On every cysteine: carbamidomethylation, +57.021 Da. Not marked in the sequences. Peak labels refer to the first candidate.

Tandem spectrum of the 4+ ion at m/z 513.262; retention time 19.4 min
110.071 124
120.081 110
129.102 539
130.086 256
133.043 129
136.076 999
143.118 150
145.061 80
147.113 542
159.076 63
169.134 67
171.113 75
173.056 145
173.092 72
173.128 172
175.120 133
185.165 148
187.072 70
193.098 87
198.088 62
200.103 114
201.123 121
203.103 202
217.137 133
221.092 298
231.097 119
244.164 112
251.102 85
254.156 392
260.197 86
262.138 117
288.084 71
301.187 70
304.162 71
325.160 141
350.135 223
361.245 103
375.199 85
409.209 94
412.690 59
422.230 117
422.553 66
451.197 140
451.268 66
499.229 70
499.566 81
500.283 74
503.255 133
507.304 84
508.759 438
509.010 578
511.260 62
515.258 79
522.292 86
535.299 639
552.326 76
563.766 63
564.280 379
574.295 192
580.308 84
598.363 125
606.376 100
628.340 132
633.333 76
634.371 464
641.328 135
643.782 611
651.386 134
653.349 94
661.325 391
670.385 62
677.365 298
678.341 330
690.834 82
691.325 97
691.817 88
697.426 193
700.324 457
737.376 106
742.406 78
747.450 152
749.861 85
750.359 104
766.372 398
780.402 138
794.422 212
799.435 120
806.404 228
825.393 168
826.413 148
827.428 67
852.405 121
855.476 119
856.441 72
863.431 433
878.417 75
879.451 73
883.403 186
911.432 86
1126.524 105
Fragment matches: 129.102: y1-H2O | 130.086: y1-NH3 | 133.043: imm. C(cam) | 136.076: imm. Y | 147.113: y1 | 203.103: internal-ET-CO | 231.097: internal-ET | 260.197: y2 | 325.160: b3-NH3 | 361.245: y3 | 508.759: precursor-H2O 4+ | 509.010: precursor-NH3 4+ | 535.299: b5-NH3 | 552.326: b5 | 563.766: y9 2+ | 634.371: b6-NH3 | 641.328: y16 3+ | 643.782: y10 2+ | 653.349: y5 | 690.834: b12-NH3 2+ | 691.325: y11-H2O 2+ | 691.817: y11-NH3 2+ | 700.324: y11 2+ | 747.450: b7-NH3 | 749.861: y12 2+ | 750.359: y12 2+ 13C | 806.404: y13 2+ | 883.403: y7 | 1126.524: y9
ID: QGRPIVICDKDDYETIK
Chance of being right: 99%
Modifications: only the fixed ones; Theoretical neutral mass: 2049.0201 Da; Explained intensity: 45%; Cleavages seen: 11 of 16; Source protein: glutamine--fructose-6-phosphate transaminase (isomerizing) (gfpt1, A0A2U9BSG3); Location: 614-630; Taxon: Scophthalmus maximus; Measured neutral mass: 2049.019 Da; Order not fixed by the main ion series: G2-P4, D9-K10, Y13-E14

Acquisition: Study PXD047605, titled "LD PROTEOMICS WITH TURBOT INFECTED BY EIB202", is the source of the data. The biological source of the sample is Scophthalmus maximus. Recorded for this sample: material: liver lipid droplets; time: 48 hours post-injection; treatment: PBS injection (control). Digested with trypsin. Mass spectrometer Q Exactive HF, fragmentation HCD.